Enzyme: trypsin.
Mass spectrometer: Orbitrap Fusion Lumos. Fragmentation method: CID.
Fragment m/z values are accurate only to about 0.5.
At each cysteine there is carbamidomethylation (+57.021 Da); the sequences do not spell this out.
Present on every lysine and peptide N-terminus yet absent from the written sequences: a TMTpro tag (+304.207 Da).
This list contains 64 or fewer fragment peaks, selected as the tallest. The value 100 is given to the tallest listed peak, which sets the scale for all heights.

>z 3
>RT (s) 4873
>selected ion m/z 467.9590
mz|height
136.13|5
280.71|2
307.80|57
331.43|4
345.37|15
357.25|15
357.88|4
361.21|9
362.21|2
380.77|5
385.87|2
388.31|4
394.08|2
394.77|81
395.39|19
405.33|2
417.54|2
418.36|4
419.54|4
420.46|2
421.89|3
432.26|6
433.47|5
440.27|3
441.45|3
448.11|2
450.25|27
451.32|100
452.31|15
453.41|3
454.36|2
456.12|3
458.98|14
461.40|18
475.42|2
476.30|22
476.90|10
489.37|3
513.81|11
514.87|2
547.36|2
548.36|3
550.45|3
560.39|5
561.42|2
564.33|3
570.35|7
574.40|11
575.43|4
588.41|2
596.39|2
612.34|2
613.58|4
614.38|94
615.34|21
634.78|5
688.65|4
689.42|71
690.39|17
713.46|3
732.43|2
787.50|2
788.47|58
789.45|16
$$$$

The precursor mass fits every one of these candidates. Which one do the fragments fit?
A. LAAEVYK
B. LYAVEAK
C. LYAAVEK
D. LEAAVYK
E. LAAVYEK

A.

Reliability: almost certain, 99%
Peak labels: imm Y (136.13), y(2)++ (307.80), b(4)++ (345.37), y(3)++ (357.25), b(5)++ (394.77), b(1)+ (418.36), y(4)++ (421.89), y(1)+ (451.32), y(1)+ 13C (452.31), a(2)+ (461.40), b(6)++ (476.30), b(2)+ (489.37), b(3)+ (560.39), b(3)+ 13C (561.42), y(2)-H2O+ (596.39), y(2)+ (614.38), y(2)+ 13C (615.34), b(4)+ (689.42), b(4)+ 13C (690.39), y(3)+ (713.46), b(5)+ (788.47), b(5)+ 13C (789.45)